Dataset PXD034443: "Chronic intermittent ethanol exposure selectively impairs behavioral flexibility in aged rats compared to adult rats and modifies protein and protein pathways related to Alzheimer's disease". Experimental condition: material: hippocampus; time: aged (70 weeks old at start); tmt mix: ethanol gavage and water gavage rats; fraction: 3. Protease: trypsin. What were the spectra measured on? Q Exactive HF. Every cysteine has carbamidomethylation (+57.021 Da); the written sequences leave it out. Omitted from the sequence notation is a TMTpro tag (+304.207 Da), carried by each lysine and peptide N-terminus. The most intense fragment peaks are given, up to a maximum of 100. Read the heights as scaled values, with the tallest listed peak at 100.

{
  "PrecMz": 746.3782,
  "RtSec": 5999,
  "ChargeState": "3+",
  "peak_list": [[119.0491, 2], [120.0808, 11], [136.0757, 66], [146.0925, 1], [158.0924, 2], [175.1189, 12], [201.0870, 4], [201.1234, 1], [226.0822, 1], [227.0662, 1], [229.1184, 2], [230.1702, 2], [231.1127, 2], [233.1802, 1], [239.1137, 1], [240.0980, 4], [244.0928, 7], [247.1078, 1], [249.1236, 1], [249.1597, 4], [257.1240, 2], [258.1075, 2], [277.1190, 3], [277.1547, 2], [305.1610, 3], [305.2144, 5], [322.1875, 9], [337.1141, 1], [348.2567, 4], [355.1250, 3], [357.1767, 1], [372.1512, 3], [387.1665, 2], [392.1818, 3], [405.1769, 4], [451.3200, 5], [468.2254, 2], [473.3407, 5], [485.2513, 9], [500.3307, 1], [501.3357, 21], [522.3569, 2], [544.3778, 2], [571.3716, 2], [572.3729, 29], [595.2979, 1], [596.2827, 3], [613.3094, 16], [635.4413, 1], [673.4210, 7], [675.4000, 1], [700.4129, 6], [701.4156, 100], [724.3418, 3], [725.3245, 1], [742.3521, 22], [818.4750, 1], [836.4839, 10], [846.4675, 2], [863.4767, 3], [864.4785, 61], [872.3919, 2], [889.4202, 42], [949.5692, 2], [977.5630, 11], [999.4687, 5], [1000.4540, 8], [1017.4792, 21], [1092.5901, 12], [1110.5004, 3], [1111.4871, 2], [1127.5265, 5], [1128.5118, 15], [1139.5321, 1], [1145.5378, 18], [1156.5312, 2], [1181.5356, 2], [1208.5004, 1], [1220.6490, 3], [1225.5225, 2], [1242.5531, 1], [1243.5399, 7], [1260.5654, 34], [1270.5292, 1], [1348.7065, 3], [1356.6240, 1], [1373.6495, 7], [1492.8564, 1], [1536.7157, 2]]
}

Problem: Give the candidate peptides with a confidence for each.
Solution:
1) PVAEYIDQQFEQYFR: 99%

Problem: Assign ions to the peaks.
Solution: b4 at 701.4156; Y immonium at 136.0757; b5 at 864.4785; y6 at 889.4202; y9 at 1260.5654; b3 at 572.3729; y5 at 742.3521; b2 at 501.3357; y7 at 1017.4792; y8 at 1145.5378; y4 at 613.3094; y8-NH3 at 1128.5118; y1 at 175.1189; b7 at 1092.5901; b6 at 977.5630; F immonium at 120.0808; a5 at 836.4839; y3 at 485.2513; y2 at 322.1875; y7-NH3 at 1000.4540; y9-NH3 at 1243.5399; int DQ at 244.0928; y10 at 1373.6495; a4 at 673.4210; intact tag at 305.2144; a2 at 473.3407; y8-H2O at 1127.5265; y7-H2O at 999.4687; int YI-CO at 249.1597; int AE at 201.0870; int EQ-H2O at 240.0980; int QFE at 405.1769; b8 at 1220.6490; y4-NH3 at 596.2827; b9 at 1348.7065; y2-NH3 at 305.1610; int DQQ at 372.1512; int YID at 392.1818; y5-H2O at 724.3418; int FE at 277.1190; int ID at 229.1184; int EQ at 258.1075; y6-NH3 at 872.3919; int QQ at 257.1240; y1-NH3 at 158.0924; a3 at 544.3778; int QFE-H2O at 387.1665; a6 at 949.5692; b5-H2O at 846.4675; y11 at 1536.7157; int YI at 277.1547; y3-NH3 at 468.2254; int IDQ at 357.1767; y5-NH3 at 725.3245; int ID-CO at 201.1234; y10-NH3 at 1356.6240; y9-H2O at 1242.5531; int FE-CO at 249.1236; y4-H2O at 595.2979